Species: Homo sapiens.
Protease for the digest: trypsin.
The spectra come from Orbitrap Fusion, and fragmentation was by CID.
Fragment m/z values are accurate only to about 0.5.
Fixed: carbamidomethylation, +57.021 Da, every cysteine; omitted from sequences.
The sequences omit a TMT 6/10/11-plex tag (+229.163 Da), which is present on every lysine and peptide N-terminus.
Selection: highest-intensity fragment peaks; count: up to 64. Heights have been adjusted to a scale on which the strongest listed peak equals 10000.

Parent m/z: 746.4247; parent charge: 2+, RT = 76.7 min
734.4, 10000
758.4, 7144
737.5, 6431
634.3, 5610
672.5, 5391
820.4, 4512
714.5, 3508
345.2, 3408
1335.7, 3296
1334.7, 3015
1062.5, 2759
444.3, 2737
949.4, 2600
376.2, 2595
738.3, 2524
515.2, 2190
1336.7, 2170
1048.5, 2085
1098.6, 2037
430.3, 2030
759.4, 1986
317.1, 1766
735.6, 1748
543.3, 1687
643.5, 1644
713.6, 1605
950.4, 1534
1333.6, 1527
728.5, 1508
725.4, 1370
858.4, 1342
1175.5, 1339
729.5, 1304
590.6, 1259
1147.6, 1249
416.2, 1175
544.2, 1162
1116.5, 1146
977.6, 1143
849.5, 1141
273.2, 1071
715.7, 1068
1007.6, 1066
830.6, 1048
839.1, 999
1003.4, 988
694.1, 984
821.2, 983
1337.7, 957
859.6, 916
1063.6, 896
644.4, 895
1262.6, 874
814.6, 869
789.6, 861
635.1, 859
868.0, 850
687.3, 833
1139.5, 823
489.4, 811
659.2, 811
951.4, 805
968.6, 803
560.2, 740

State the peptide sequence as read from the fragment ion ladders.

The precursor ion at m/z 746.4247 carries charge 2+, so its neutral mass is 1490.835 Da.

Take water plus a proton (19.018) as the start and read the y series from the C-terminus:
y1 376.2: +357.2 = K(+229.16)
y? 734.4: +358.2 = residues not identified by this step
y? 849.5: +115.1 = D
y? 977.6: +128.1 = Q
y? 1048.5: +70.9 = A
y? 1147.6: +99.1 = V
Step from the final y ion to the whole peptide (MH+): 344.2 = D with the terminal +229.16

b ladder (N-terminus first), start = proton (1.007):
b1 345.2: +344.2 = D with the terminal +229.16
b2 444.3: +99.1 = V
b3 515.2: +70.9 = A
b5 758.4: +243.2 = tentatively D + Q, or E + N, or G + W, or R + S, order unknown
b? 1003.4: +245.0 = tentatively M + N, order unknown
b? 1116.5: +113.1 = L/I
From the end of the b ladder to the whole peptide (MH+, less water): 357.3 = K(+229.16)

So far the sequence reads DVAQD{245.0}LK, with masses in place of the unread parts. Read L as L or I.

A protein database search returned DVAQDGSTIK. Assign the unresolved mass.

245.0 Da is GST, whose residues add up to 245.101.
Peptide mass: 1490.835 Da (calculated).

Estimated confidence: secure
Assignments: y(1) at 376.2, y(5) at 734.4, y(6) at 849.5, y(7) at 977.6, y(8) at 1048.5, y(9) at 1147.6, b(1) at 345.2, b(2) at 444.3, b(3) at 515.2, b(5) at 758.4, b(8) at 1003.4, b(9) at 1116.5, a(1) at 317.1, a(2) at 416.2, y(2) or y(7)²⁺ at 489.4, parent-H2O²⁺ at 737.5, y(5) isotope at 735.6, b(5) isotope at 759.4